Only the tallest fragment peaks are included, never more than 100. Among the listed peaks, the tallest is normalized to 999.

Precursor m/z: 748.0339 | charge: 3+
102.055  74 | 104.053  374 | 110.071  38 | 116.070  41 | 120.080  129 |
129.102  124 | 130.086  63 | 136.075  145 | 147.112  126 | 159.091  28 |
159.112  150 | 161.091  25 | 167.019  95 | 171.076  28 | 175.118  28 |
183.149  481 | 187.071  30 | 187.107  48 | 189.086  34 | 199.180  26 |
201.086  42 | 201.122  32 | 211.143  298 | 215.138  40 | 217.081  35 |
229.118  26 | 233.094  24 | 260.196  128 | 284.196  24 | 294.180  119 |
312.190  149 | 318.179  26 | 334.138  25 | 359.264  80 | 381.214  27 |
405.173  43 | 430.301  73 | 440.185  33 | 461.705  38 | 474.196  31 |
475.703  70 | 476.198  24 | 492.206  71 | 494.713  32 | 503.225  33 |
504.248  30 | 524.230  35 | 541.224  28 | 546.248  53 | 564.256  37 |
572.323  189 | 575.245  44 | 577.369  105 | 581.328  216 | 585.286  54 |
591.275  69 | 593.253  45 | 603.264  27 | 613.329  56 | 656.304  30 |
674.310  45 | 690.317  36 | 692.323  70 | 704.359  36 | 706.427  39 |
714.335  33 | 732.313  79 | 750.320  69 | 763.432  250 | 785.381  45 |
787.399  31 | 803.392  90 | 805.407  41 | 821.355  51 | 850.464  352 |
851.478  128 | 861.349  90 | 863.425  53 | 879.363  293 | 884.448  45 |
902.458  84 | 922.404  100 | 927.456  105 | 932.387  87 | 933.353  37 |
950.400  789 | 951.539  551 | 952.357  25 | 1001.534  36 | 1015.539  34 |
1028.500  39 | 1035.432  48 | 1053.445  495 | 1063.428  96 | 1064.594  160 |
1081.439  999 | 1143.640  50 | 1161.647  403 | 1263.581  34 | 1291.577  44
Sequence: EMFRGEEAMPLTSGEFAVLK
Est. probability: 99%
PTMs: none; Elemental formula: C99H156N24O31S2; Theoretical neutral mass: 2241.0810 Da; Bond coverage: 14 of 19; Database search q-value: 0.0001; Protein: DNA-binding dual transcriptional regulator OmpR (VC_2714, Q9KNL8); Species: Vibrio cholerae; Residues whose order the peaks leave open: E1-R4, G5-E6, G14-E15
Ion assignments: 102.055 is a1+, 104.053 is imm(M), 120.080 is imm(F), 129.102 is y1-H2O+, 130.086 is y1-NH3+, 147.112 is y1+, 161.091 is int. TS-CO, 171.076 is int. TS-H2O, 183.149 is int. PL-CO, 187.071 is int. GE, 189.086 is int. TS, 201.086 is int. EA, 211.143 is int. PL, 215.138 is int. LT, 233.094 is a2+, 260.196 is y2+, 284.196 is int. AVL, 294.180 is int. PLT-H2O, 312.190 is int. PLT, 318.179 is int. FAV, 334.138 is int. GEF, 359.264 is y3+, 405.173 is int. GEFA, 430.301 is y4+, 440.185 is b7++, 475.703 is b8++, 541.224 is b9++, 546.248 is b4-H2O+, 564.256 is b4+, 572.323 is y11-H2O++, 577.369 is y5+, 581.328 is y11++, 585.286 is int. PLTSGE, 603.264 is b5-H2O+, 732.313 is b6-H2O+, 750.320 is b6+, 763.432 is y7+, 850.464 is y8+, 861.349 is b7-H2O+, 879.363 is b7+, 922.404 is a8+, 932.387 is b8-H2O+, 950.400 is b8+, 1053.445 is a9+, 1063.428 is b9-H2O+, 1064.594 is y10+, 1081.439 is b9+, 1143.640 is y11-H2O+, 1161.647 is y11+, 1263.581 is a11+, 1291.577 is b11+

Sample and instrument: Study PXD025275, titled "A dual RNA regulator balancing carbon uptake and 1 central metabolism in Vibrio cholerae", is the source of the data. The sample derives from Vibrio cholerae O1 biovar El Tor str. N16961. Experimental condition: material: cell lysate immunoprecipitate; genotype: wild type with SPA-tagged vcdP over-expression plasmid; treatment: anti-FLAG pull-down; medium: LB; time: mid-log phase. The digest was prepared with trypsin. MS instrument: Q Exactive Plus | fragmentation: HCD.